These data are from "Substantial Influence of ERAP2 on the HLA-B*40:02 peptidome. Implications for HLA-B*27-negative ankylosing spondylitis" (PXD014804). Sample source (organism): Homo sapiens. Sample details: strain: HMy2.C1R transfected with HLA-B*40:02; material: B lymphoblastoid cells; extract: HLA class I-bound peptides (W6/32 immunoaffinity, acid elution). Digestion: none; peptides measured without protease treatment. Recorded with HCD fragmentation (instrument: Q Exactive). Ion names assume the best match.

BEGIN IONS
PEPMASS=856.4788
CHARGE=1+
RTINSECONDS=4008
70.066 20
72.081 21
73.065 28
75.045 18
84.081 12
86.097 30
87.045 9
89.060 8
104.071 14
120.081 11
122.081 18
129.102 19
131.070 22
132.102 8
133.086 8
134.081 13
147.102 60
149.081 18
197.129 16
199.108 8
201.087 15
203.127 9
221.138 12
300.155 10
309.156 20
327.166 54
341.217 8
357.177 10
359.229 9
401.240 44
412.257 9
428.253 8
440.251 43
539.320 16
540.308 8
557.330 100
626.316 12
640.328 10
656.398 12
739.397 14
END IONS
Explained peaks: 359.229 = y3+; 557.330 = y5+; 656.398 = y6+; 201.087 = b2+; 300.155 = b3+; 626.316 = b6+; 739.397 = b7+; 341.217 = y3-H2O+; 539.320 = y5-H2O+; 540.308 = y5-NH3+; 309.156 = int. PTQ-H2O; 327.166 = int. PTQ; 440.251 = int. PTQL; 70.066 = imm. P; 72.081 = imm. V; 86.097 = imm. L/I
Peptide call: AEVPTQLV (moderate, 75%) or AEVGVPVSV (very low, 20%)
More than one sequence is compatible with the scan.